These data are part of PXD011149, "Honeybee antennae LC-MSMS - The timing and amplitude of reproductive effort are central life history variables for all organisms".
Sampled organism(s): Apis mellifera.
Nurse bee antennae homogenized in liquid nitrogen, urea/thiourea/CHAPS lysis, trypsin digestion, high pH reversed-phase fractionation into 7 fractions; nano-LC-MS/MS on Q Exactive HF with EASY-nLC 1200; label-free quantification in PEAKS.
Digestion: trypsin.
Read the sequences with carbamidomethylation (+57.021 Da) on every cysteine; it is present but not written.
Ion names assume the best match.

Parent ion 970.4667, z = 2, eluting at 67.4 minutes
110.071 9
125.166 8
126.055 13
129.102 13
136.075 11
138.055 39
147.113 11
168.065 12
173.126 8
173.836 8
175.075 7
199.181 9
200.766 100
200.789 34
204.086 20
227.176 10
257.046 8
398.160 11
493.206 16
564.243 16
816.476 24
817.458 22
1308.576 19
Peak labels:
  147.113 y1
  493.206 y4
  564.243 y5
  1308.576 y12
  227.176 b2
  129.102 y1-H2O
  199.181 a2
  136.075 immonium Y
Best match: ILYGGGAAEISCALACADK
Estimated confidence: 0.90
Other candidates: none
Modified residues: only the fixed ones
Formula: C82H134N22O28S2
Calculated monoisotopic mass: 1938.9179 Da
Mass error: +0.5 ppm
Matched intensity: 24%
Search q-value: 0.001
Neutral mass: 1938.919 Da